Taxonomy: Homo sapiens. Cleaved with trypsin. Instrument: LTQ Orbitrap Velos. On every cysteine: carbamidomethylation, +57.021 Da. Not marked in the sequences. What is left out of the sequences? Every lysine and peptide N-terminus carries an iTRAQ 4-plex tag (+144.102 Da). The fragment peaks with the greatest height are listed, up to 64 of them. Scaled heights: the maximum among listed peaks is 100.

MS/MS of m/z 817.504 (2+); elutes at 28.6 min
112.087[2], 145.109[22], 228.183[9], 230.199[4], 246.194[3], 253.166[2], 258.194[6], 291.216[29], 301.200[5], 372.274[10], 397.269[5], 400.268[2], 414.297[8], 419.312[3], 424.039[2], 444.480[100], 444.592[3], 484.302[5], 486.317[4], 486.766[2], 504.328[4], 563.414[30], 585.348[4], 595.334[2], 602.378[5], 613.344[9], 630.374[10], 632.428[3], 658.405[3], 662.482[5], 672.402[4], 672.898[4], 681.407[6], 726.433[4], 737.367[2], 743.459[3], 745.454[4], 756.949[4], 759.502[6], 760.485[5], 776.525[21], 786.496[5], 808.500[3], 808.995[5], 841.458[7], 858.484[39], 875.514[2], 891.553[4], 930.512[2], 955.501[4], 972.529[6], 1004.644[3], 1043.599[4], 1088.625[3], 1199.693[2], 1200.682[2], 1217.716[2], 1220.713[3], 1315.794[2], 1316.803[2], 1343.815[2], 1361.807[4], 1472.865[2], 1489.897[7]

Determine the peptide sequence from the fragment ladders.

Precursor m/z 817.504, charge 2+, neutral mass 1632.993 Da.

Reading the y ions from the C-terminus, with water plus a proton (19.018) as the start:
y1 291.216: +272.198 = K(+144.10)
y2 563.414: +272.198 = K(+144.10)
y3 662.482: +99.068 = V
y4 776.525: +114.043 = N
y5 891.553: +115.028 = D
y6 1004.644: +113.091 = L/I
y8 1220.713: +216.069 = a gap that could be D + T, or E + S
The last y ion falls 413.29 short of MH+, which corresponds to a gap that could be L/I + R, after taking off the terminal +144.10

b ladder (N-terminus first), start = proton (1.007):
b1 258.194: +257.187 = L/I with the terminal +144.10
b2 414.297: +156.103 = R
b4 630.374: +216.077 = a gap that could be D + T, or E + S
b5 743.459: +113.085 = L/I
b6 858.484: +115.025 = D
b7 972.529: +114.045 = N
Taking water and the last b ion from MH+ leaves 643.46 = a gap that this step does not resolve

Reading, N- to C-terminus: LR{216.077}LDNVKK (unresolved stretches are given as masses). L = Leu or Ile.

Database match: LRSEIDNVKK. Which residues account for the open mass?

SE accounts for the 216.077 gap (calc. 216.075).
Whole peptide: calculated 1632.989 Da, measured 1632.993.

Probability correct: 99%
Fragment matches: 858.484 b6, 563.414 y2, 291.216 y1, 145.109 intact tag, 776.525 y4, 372.274 int(VK), 630.374 b4, 613.344 b4-NH3, 414.297 b2, 841.458 b6-NH3, 972.529 b7, 759.502 y4-NH3, 258.194 b1, 808.995 parent-NH3++, 397.269 b2-NH3, 662.482 y3, 602.378 a4, 484.302 b3-NH3, 672.402 b9++, 672.898 b9++ M+1, 486.317 int(NVK), 230.199 a1, 891.553 y5, 726.433 b5-NH3, 955.501 b7-NH3, 808.500 parent-H2O++, 1220.713 y8, 743.459 b5, 1004.644 y6, 112.087 immonium R-NH3, 486.766 b7++